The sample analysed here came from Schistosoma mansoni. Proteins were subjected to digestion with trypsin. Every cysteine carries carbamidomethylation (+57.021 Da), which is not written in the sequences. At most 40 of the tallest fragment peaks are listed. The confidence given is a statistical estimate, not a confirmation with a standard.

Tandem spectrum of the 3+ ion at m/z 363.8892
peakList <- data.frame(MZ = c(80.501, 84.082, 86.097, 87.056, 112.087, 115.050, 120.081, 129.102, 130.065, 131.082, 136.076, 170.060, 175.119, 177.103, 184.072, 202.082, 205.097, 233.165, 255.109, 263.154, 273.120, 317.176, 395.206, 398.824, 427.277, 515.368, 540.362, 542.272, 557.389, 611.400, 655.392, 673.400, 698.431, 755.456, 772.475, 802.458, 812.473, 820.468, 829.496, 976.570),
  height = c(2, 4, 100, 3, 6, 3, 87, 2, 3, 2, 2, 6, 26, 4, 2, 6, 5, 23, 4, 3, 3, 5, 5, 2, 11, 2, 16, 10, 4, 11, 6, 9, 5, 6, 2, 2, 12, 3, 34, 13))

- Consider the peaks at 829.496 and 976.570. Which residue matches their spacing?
  Spacing 147.074 -> phenylalanine (F), residue mass 147.068.

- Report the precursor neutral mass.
  The calculation (m/z − 1.00728) × 3 returns 1088.646 Da.

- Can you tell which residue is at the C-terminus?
  It is arginine (R).

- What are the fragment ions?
  86.10  immonium L/I
87.06  GG-CO internal
112.09  immonium R-NH3
115.05  GG internal
120.08  immonium F
175.12  y1+
177.10  FG-CO internal
184.07  GGS-H2O internal
202.08  GGS internal
205.10  FG internal
233.17  a2+
273.12  GGSA internal
427.28  y3-NH3+
540.36  y4-NH3+
557.39  y4+
611.40  y5-NH3+
698.43  y6-NH3+
755.46  y7-NH3+
772.48  y7+
812.47  y8-NH3+
829.50  y8+
976.57  y9+

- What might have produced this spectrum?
    LFGGSALLRR, 99%

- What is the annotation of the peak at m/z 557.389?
  The peak at m/z 557.389 belongs to y4+, i.e. the last 4 residues (LLRR), charge 1+.

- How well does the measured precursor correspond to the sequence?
  m/z calculated: 363.8891. Resulting error: +0.3 ppm.